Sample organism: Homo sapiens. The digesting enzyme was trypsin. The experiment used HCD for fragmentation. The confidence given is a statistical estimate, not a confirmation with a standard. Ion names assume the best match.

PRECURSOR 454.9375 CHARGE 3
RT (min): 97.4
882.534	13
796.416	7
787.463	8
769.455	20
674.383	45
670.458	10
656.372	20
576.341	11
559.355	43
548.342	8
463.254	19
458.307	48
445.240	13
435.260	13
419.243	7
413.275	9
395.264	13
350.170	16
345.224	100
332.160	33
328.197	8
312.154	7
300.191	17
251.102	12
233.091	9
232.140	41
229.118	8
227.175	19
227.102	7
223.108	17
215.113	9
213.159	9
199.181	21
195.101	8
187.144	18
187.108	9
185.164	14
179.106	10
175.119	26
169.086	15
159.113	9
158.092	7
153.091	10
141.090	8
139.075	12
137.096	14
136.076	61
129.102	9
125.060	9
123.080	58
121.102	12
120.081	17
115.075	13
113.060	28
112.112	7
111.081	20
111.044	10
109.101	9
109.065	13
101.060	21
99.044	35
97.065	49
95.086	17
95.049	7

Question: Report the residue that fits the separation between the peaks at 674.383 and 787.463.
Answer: The match is leucine or isoleucine (L/I): gap 113.080, residue mass 113.084.

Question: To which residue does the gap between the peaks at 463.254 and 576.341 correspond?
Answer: The gap equals 113.087 and corresponds to leucine or isoleucine (L/I), which has a residue mass of 113.084.

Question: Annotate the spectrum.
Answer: {"345.224": "y3", "136.076": "immonium Y", "458.307": "y4", "674.383": "y6", "559.355": "y5", "232.140": "y2", "332.160": "b3-H2O", "175.119": "y1", "199.181": "internal IL-CO", "769.455": "y7-H2O", "656.372": "y6-H2O", "227.175": "internal IL", "463.254": "b4", "223.108": "a2", "300.191": "internal SVI", "350.170": "b3", "185.164": "internal VI-CO", "435.260": "a4", "445.240": "b4-H2O", "882.534": "y8-H2O", "251.102": "b2", "576.341": "b5", "233.091": "b2-H2O", "215.113": "y2-NH3", "159.113": "internal SV-CO", "187.108": "internal SV", "413.275": "internal SVIL", "213.159": "internal VI", "328.197": "y3-NH3", "787.463": "y7", "548.342": "y10-NH3++", "229.118": "internal LD", "158.092": "y1-NH3"}

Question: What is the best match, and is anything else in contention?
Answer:
1. YSVILLDTLLGR | 0.99

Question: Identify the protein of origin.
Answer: Pulmonary surfactant-associated protein B (SFTPB, P07988), residues 253 to 264.

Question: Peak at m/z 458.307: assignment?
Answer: m/z 458.307 is assigned as y4, that is, the last 4 residues (LLGR), charge 1+.

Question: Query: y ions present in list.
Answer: y1, y2, y3, y4, y5, y6 and y7.